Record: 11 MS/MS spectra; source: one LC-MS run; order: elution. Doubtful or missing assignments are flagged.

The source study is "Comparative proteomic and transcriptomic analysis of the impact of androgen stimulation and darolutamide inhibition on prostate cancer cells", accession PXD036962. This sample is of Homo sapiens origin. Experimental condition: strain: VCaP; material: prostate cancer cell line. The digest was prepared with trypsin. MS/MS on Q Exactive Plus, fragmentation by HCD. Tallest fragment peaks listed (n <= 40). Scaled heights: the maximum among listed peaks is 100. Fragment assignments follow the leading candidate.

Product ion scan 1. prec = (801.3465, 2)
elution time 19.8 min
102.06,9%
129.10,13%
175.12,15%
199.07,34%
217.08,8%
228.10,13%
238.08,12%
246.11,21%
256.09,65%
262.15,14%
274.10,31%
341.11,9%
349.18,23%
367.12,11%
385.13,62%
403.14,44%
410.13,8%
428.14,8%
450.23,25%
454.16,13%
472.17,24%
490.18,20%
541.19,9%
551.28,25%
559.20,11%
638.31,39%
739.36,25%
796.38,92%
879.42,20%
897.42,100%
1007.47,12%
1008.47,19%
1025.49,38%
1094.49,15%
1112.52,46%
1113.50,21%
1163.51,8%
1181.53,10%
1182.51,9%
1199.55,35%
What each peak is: 175.12 y1+, 262.15 y2+, 349.18 y3+, 450.23 y4+, 551.28 y5+, 638.31 y6+, 739.36 y7+, 796.38 y8+, 897.42 y9+, 1025.49 y10+, 1112.52 y11+, 1199.55 y12+, 274.10 b3+, 403.14 b4+, 490.18 b5+, 879.42 y9-H2O+, 1007.47 y10-H2O+, 1181.53 y12-H2O+, 1182.51 y12-NH3+, 256.09 b3-H2O+, 385.13 b4-H2O+, 472.17 b5-H2O+, 559.20 b6-H2O+, 102.06 a1+, 246.11 a3+, 199.07 int. SE-H2O, 217.08 int. SE
Likeliest peptide: [+27.9949]-TGSESSQTGTSTTSSR (0.90)
Chemical formula: C59H100N20O32 | Intensity explained: 84% | Observed mass: 1600.678 Da | Order not shown by the fragments: T1-S3

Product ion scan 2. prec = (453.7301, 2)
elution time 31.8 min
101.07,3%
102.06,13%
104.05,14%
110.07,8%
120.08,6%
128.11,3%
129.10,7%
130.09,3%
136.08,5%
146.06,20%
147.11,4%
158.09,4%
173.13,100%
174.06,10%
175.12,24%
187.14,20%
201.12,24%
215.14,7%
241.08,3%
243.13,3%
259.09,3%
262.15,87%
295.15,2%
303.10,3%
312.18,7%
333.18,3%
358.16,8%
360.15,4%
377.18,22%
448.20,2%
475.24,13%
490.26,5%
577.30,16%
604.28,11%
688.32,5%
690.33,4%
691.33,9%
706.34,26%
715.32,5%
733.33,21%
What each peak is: 175.12 y1+, 262.15 y2+, 377.18 y3+, 490.26 y4+, 577.30 y5+, 706.34 y6+, 201.12 b2+, 158.09 y1-NH3+, 360.15 y3-NH3+, 688.32 y6-H2O+, 715.32 b7-NH3+, 173.13 a2+, 215.14 int. LE-CO, 243.13 int. LE, 102.06 immonium E
Likeliest peptide: SLESIN[+0.9840]SR (0.99)
Chemical formula: C36H63N11O16 | Intensity explained: 64% | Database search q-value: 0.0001 | Observed mass: 905.446 Da | Order not shown by the fragments: S1-L2

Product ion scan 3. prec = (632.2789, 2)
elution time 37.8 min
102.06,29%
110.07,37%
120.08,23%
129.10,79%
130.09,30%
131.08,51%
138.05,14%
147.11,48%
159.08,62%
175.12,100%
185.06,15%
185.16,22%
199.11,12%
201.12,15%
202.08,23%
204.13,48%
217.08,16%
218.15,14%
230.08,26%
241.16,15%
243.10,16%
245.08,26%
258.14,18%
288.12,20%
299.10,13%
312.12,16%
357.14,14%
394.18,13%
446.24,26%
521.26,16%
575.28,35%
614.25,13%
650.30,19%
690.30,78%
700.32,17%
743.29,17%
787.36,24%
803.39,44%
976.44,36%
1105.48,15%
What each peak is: 147.11 y1+, 204.13 y2+, 521.26 y5+, 650.30 y6+, 787.36 y7+, 394.18 y7++, 243.10 b2+, 614.25 b5+, 743.29 b6+, 129.10 y1-H2O+, 130.09 y1-NH3+, 312.12 b3-H2O+, 288.12 int. TEG, 102.06 immonium E, 110.07 immonium H, 120.08 immonium F
Likeliest peptide: [+27.9949]-VDSFHESTEGK (0.90)
Chemical formula: C53H78N14O22 | Intensity explained: 39% | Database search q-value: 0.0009 | Observed mass: 1262.543 Da | Order not shown by the fragments: V1-D2, S3-F4, S7-E9

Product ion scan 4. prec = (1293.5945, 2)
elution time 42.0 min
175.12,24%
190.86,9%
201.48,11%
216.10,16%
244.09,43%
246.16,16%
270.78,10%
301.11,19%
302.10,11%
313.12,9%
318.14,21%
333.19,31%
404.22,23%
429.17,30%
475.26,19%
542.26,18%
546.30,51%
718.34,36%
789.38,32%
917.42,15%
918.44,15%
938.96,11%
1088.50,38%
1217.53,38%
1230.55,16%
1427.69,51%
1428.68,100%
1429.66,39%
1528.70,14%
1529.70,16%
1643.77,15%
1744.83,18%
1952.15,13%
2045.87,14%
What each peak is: 175.12 y1+, 246.16 y2+, 333.19 y3+, 404.22 y4+, 475.26 y5+, 546.30 y6+, 718.34 y8+, 789.38 y9+, 1088.50 y12+, 1217.53 y13+, 1427.69 y15+, 1643.77 y17+, 1744.83 y18+, 244.09 b2+, 301.11 b3+, 429.17 b4+, 542.26 b5+, 216.10 a2+
Likeliest peptide: NEGQLNGETN[+0.9840]TPIEGNQAGDAAASAR (0.80); alternatively NEGQLNGETNTPIEGNQAGDAAASAR at M+1 (0.10); alternatively NEGQLN[+0.9840]GETNTPIEGNQAGDAAASAR (0.10)
Observed mass: 2585.174 Da

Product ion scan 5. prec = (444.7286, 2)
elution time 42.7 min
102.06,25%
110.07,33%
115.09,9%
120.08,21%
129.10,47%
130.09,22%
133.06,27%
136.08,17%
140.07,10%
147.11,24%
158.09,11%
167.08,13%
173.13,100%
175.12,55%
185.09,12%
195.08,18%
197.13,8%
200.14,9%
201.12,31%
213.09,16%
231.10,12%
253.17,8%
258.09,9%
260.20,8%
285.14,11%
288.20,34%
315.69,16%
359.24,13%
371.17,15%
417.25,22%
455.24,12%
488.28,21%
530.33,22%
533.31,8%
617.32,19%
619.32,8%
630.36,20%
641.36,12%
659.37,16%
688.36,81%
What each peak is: 175.12 y1+, 288.20 y2+, 359.24 y3+, 488.28 y4+, 617.32 y5+, 688.36 y6+, 158.09 y1-NH3+, 102.06 a1+
Likeliest peptide: [+27.9949]-TAAEEALR (0.85); alternatively EEPC[+57.0215]LLK (0.05)
Chemical formula: C36H61N11O15 | Intensity explained: 30% | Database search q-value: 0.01 | Observed mass: 887.443 Da | Order not shown by the fragments: T1-A2

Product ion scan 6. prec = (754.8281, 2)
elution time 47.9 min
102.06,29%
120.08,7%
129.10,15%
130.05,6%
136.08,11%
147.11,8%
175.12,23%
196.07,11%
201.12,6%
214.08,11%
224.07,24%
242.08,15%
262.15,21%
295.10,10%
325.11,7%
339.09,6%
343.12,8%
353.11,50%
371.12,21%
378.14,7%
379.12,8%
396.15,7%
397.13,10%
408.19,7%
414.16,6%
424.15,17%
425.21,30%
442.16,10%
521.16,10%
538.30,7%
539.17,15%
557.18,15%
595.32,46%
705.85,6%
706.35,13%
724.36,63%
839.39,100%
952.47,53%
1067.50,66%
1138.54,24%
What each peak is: 175.12 y1+, 262.15 y2+, 425.21 y3+, 538.30 y4+, 595.32 y5+, 724.36 y6+, 839.39 y7+, 952.47 y8+, 1067.50 y9+, 1138.54 y10+, 242.08 b3+, 371.12 b4+, 442.16 b5+, 557.18 b6+, 408.19 y3-NH3+, 706.35 y6-H2O+, 224.07 b3-H2O+, 353.11 b4-H2O+, 424.15 b5-H2O+, 539.17 b6-H2O+, 214.08 a3+, 343.12 a4+, 414.16 a5+, 102.06 immonium E, 136.08 immonium Y
Likeliest peptide: N[-17.0265]GSEADIDEGLYSR (0.70)
Observed mass: 1507.642 Da

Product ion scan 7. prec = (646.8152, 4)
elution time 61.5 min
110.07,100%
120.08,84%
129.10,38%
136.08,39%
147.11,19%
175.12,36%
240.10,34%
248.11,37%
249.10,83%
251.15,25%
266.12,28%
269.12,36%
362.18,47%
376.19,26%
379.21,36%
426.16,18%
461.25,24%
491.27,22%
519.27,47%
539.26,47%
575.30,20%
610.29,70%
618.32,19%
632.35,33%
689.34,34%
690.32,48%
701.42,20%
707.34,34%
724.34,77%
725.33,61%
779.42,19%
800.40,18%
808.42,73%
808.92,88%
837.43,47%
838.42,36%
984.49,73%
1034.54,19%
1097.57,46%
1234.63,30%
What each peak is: 175.12 y1+, 376.19 y3+, 539.26 y4+, 610.29 y5+, 724.34 y6+, 837.43 y7+, 984.49 y8+, 1097.57 y9+, 1234.63 y10+, 808.42 y14++, 266.12 b2+, 379.21 b3+, 707.34 b6+, 248.11 b2-H2O+, 249.10 b2-NH3+, 362.18 b3-NH3+, 461.25 b4-NH3+, 575.30 b5-NH3+, 689.34 b6-H2O+, 690.32 b6-NH3+, 251.15 int. HI, 269.12 int. PGN, 519.27 int. PGNLH, 632.35 int. PGNLHL, 110.07 immonium H, 120.08 immonium F, 136.08 immonium Y, 808.92 y14++ 13C
Likeliest peptide: QHIVNDM[+15.9949]N[+0.9840]PGNLHLFINAYNSR (0.60); alternatively QHIVNDM[+15.9949]NPGN[+0.9840]LHLFINAYNSR (0.25); alternatively QHIVNDM[+15.9949]NPGNLHLFINAYNSR at M+1 (0.10)
Observed mass: 2583.232 Da

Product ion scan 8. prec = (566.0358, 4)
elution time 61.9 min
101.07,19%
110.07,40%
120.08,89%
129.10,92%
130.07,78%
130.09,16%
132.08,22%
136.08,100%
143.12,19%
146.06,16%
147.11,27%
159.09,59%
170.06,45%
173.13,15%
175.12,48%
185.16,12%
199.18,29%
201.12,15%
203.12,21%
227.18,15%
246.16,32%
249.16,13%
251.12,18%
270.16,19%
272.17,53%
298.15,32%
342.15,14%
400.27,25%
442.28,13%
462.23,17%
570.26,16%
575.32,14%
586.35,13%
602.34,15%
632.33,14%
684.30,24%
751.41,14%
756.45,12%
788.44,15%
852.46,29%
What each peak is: no ion series assigned
Likeliest peptide: unassigned
Observed mass: 2260.114 Da

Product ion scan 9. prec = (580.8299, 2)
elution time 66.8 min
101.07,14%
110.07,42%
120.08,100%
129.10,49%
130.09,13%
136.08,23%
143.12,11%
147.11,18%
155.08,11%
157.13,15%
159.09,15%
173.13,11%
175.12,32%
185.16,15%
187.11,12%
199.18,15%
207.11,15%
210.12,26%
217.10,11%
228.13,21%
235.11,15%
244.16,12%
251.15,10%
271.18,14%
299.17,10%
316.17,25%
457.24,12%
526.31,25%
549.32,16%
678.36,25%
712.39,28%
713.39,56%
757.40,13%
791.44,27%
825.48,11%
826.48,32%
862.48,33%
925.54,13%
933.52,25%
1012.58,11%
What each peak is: no ion series assigned
Likeliest peptide: unidentified
Observed mass: 1159.645 Da

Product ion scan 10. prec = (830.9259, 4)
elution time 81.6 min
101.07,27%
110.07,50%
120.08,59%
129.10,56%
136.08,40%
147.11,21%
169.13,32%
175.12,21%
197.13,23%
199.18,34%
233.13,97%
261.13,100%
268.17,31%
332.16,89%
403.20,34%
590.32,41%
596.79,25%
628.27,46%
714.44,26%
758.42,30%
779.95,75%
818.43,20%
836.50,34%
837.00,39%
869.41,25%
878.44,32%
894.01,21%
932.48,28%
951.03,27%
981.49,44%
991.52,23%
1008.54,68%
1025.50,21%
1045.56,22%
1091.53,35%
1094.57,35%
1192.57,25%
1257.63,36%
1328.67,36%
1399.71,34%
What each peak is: 147.11 y1+, 991.52 y18++, 628.27 b6+, 869.41 b8+, 1025.50 b10+, 129.10 y1-H2O+, 101.07 immonium Q, 110.07 immonium H, 120.08 immonium F
Likeliest peptide: HTSTSNIQVGLAELTSVSNHVSSPFELSIHK at M+1 (0.40); alternatively HTSTSNIQVGLAELTSVSN[+0.9840]HVSSPFELSIHK (0.10)
Observed mass: 3319.674 Da (M+1 peak)

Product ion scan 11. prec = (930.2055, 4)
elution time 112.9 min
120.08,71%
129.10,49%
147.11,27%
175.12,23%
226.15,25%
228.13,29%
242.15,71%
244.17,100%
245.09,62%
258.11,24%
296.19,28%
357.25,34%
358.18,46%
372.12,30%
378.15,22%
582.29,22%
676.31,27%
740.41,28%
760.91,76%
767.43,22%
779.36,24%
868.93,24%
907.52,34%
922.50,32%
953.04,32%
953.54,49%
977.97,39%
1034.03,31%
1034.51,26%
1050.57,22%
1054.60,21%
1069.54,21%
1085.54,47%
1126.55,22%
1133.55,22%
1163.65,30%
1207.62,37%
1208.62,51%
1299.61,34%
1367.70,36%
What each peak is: 147.11 y1+, 767.43 y6+, 868.93 y14++, 977.97 y16++, 1034.51 y17++, 129.10 y1-H2O+, 120.08 immonium F
Likeliest peptide: GM[+15.9949]GTVTFEQAIEAVQAISMFN[+0.9840]GQFLFDRPMHVK at M+1 (0.55)
Observed mass: 3716.793 Da (M+1 peak)